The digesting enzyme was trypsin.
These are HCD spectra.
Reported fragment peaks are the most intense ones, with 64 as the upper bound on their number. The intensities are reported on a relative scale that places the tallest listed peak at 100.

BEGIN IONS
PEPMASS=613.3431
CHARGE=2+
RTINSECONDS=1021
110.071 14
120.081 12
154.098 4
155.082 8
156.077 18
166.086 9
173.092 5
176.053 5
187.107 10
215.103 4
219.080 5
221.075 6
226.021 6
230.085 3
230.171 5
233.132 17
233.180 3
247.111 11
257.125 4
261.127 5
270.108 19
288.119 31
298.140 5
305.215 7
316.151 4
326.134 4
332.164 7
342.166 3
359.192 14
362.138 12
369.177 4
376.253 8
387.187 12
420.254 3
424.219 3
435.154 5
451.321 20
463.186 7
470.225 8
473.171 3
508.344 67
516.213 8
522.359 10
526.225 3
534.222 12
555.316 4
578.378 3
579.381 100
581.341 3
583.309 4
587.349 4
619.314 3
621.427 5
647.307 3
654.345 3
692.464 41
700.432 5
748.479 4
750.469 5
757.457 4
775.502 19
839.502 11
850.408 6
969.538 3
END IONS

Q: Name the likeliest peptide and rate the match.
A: ATDVM(ox)IAGK(tmtpro) (prob. 0.99)

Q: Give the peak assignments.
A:
b2-H2O	155.08
b2	173.09
DV-CO internal	187.11
DV internal	215.10
M(ox)I-CO internal	233.13
VM(ox) internal	247.11
M(ox)I internal	261.13
b3-H2O	270.11
b3	288.12
TDV-H2O internal	298.14
tag ion	305.22
TDV internal	316.15
M(ox)IA internal	332.16
a4	359.19
DVM(ox) internal	362.14
b4-H2O	369.18
b4	387.19
y5++	420.25
y1	451.32
TDVM(ox) internal	463.19
b5-CH4SO	470.23
y2	508.34
b5-H2O	516.21
b5	534.22
y3	579.38
precursor-CH4SO++	581.34
b6-CH4SO	583.31
a6	619.31
b6	647.31
b7-CH4SO	654.35
y4	692.46
y5-CH4SO	775.50
y5	839.50

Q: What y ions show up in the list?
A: y1, y2, y3, y4 and y5.

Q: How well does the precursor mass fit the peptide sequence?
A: Since the calculated m/z is 613.3427, the error works out to +0.6 ppm.